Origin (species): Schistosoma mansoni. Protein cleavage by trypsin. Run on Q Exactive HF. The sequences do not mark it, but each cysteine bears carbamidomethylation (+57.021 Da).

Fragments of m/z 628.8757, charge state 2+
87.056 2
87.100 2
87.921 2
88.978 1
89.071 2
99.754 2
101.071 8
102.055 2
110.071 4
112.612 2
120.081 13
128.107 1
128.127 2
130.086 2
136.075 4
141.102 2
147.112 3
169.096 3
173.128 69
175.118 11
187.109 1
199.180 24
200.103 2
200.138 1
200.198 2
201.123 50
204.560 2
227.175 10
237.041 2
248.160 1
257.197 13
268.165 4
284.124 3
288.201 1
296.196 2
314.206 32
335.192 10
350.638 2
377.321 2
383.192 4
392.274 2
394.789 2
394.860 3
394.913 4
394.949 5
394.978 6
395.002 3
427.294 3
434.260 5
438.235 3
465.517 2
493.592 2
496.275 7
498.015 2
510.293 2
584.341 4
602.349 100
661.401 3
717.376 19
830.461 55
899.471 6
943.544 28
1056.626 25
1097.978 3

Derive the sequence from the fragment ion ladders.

At charge 2+, a precursor m/z of 628.8757 gives a neutral mass of 1255.737 Da.

Starting from water plus a proton (19.018), the y series reads from the C-terminus:
y1 147.112: +128.094 = K
y2 248.160: +101.048 = T
y3 335.192: +87.032 = S
y4 434.260: +99.068 = V
y6 602.349: +168.089 = perhaps A + P (order unknown)
y7 717.376: +115.027 = D
y8 830.461: +113.085 = L/I
y9 943.544: +113.083 = L/I
y10 1056.626: +113.082 = L/I
Between the last y ion and the whole peptide (MH+): 200.12 = perhaps L/I + S, or T + V (order unknown)

b ladder from the N-terminus, baseline proton = 1.007:
b2 201.123: +200.116 = perhaps L/I + S, or T + V (order unknown)
b3 314.206: +113.083 = L/I
b4 427.294: +113.088 = L/I

Result: [200.116]LLLD[168.089]VSTK, incomplete where a mass is shown. L stands for leucine or isoleucine, which have the same mass.

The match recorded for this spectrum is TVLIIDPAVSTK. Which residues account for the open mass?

TV weighs 200.116, for the gap of 200.116.
PA weighs 168.090, for the gap of 168.089.
Peptide mass: 1255.739 Da (calculated).

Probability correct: 99%
Peak labels:
- y1-NH3, 130.086
- int. PA-CO, 141.102
- y1, 147.112
- int. PA, 169.096
- a2, 173.128
- int. VS, 187.109
- int. LI-CO, 199.180
- b2, 201.123
- int. LI, 227.175
- y2, 248.160
- int. PAV, 268.165
- int. DPA, 284.124
- b3-H2O, 296.196
- b3, 314.206
- y3, 335.192
- int. DPAV, 383.192
- b4, 427.294
- y4, 434.260
- y6-H2O, 584.341
- y6, 602.349
- y7, 717.376
- y8, 830.461
- y9, 943.544
- y10, 1056.626